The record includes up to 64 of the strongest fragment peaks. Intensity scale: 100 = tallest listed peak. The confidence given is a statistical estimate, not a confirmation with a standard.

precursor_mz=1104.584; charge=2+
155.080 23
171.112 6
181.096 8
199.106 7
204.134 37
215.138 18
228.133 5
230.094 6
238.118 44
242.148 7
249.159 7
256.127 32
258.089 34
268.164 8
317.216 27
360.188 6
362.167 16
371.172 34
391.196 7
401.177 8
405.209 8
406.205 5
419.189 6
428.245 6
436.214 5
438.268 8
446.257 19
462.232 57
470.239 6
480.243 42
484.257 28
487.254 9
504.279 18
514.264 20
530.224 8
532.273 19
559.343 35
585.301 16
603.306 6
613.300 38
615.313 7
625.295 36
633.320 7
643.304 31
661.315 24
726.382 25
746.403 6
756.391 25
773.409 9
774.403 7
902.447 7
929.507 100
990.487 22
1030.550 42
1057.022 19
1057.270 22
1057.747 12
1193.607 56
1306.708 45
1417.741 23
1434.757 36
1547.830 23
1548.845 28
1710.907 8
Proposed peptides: {"EIGPTYLQLYTPC[+57.0215]ILEIGK": "50%", "EIGPTYIQLYTPC[+57.0215]ILEIGK": "50%"}
I/L variants: identical fragment masses.
Labelled peaks, taking the likeliest candidate:
929.507 → y8
1193.607 → y10
1306.708 → y11
238.118 → internal GPT-H2O
480.243 → b5-H2O
1030.550 → y9
613.300 → internal PC[+57.0215]ILE
204.134 → y2
1434.757 → y12
559.343 → y5
371.172 → internal PC[+57.0215]I
258.089 → internal PC[+57.0215]
256.127 → internal GPT
643.304 → b6-H2O
1548.845 → y13 iso1
484.257 → internal PC[+57.0215]IL
317.216 → y3
726.382 → internal PC[+57.0215]ILEI
756.391 → b7-H2O
661.315 → b6
1417.741 → y12-NH3
1547.830 → y13
155.080 → internal GP
446.257 → y4
215.138 → a2
362.167 → internal PTY
405.209 → internal YLQ
1710.907 → y14
181.096 → internal PT-H2O
268.164 → internal IGP
902.447 → b8
633.320 → a6
774.403 → b7
199.106 → internal PT
242.148 → internal LQ
746.403 → a7
230.094 → internal PC[+57.0215]-CO
603.306 → internal PTYLQ
428.245 → y4-H2O
419.189 → internal GPTY
171.112 → internal IG

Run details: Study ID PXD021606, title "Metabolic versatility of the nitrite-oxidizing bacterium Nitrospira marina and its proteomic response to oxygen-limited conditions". Derived from Nitrospira marina Nb-295. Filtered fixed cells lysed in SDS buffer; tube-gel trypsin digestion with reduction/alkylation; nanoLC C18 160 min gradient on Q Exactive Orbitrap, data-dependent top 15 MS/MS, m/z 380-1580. Recorded for this sample: strain: Nb-295; material: cells. Peptides were produced with trypsin as the protease. Mass spectrometer used: Q Exactive.